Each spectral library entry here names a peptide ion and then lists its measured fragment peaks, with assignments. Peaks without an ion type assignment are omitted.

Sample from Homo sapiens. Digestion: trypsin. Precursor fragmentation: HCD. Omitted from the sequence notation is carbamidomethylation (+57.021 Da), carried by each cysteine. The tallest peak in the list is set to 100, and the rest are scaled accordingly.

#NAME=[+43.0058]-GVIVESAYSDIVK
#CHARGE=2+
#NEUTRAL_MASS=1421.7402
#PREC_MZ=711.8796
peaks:
313.187 <100> <b_3> / 200.103 <91> <b_2> / 201.124 <48> <internal VE-CO> / 1011.500 <38> <y_9> / 882.456 <33> <y_8> / 1110.567 <32> <y_10> / 412.256 <23> <b_4> / 285.192 <21> <a_3> / 724.389 <19> <y_6> / 561.324 <18> <y_5> /
246.181 <17> <y_2> / 172.108 <17> <a_2> / 185.165 <16> <internal VI-CO> / 147.113 <15> <y_1> / 366.128 <12> <internal YSD> / 229.118 <12> <internal VE> / 795.426 <11> <y_7> / 993.490 <11> <y_9-H2O> / 474.292 <11> <y_4> / 359.265 <11> <y_3> /
213.160 <11> <internal VI> / 316.150 <11> <internal VES> / 136.076 <9> <immonium Y> / 130.086 <8> <y_1-NH3> / 479.214 <7> <internal YSDI> / 129.102 <7> <y_1-H2O> / 322.139 <5> <internal SAY>
Est. probability: 0.99

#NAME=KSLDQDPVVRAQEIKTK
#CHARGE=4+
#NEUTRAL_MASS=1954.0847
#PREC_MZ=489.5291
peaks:
634.888 <100> <y_11++> / 129.102 <66> <y_1-H2O> / 423.595 <52> <y_11+++> / 536.828 <49> <y_9++> / 586.362 <36> <y_10++> / 687.331 <32> <b_6> / 444.246 <25> <b_4> / 248.161 <22> <y_2> / 147.113 <18> <y_1> / 169.134 <13> <internal PV-CO> /
572.304 <11> <b_5> / 101.071 <10> <immonium Q> / 244.093 <9> <internal DQ> / 130.086 <9> <y_1-NH3> / 230.150 <9> <y_2-H2O> / 329.219 <9> <b_3> / 692.402 <8> <y_12++> / 173.129 <8> <internal SL-CO> / 625.883 <7> <y_11-H2O++> / 555.277 <7> <b_5-NH3> /
376.256 <6> <y_3> / 670.304 <6> <b_6-NH3> / 201.123 <6> <internal SL> / 197.129 <6> <internal PV> / 359.120 <5> <internal DQD> / 527.823 <5> <y_9-H2O++> / 426.235 <4> <b_4-H2O> / 669.317 <4> <b_6-H2O> / 577.357 <4> <y_10-H2O++> / 286.656 <4> <b_5++> /
216.134 <4> <b_2> / 245.173 <3> <y_4++> / 813.944 <3> <y_14++> / 554.294 <3> <b_5-H2O> / 311.208 <3> <b_3-H2O> / 101.108 <3> <a_1>
Est. probability: 0.99